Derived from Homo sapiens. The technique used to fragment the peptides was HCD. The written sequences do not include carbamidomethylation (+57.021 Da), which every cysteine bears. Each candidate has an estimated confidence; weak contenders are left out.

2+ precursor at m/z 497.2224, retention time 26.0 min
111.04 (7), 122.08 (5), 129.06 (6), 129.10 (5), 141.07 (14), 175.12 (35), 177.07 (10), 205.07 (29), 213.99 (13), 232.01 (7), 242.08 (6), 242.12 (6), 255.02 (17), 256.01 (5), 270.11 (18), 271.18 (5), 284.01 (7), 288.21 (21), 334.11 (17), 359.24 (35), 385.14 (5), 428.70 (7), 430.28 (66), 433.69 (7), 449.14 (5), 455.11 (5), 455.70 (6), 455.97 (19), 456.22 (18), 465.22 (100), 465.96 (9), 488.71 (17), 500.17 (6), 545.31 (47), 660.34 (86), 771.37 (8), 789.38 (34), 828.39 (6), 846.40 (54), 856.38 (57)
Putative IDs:
1) M(+15.99)GEDDAALR - almost certain, 99%
Mods: oxidation on M1
Chemical formula: C38H64N12O17S
Precursor error: +7.0 ppm
From protein: Thyrotropin-releasing hormone-degrading ectoenzyme (TRHDE, Q9UKU6)
Position in protein: 46-54
Species: Homo sapiens
Interpreted peaks:
  141.07 b2-CH4SO
  175.12 y1
  177.07 a2
  205.07 b2
  270.11 b3-CH4SO
  271.18 y2-NH3
  288.21 y2
  334.11 b3
  359.24 y3
  385.14 b4-CH4SO
  430.28 y4
  449.14 b4
  465.22 precursor-CH4SO²⁺
  488.71 precursor-NH3²⁺
  500.17 b5-CH4SO
  545.31 y5
  660.34 y6
  771.37 y7-H2O
  789.38 y7
  828.39 y8-H2O
  846.40 y8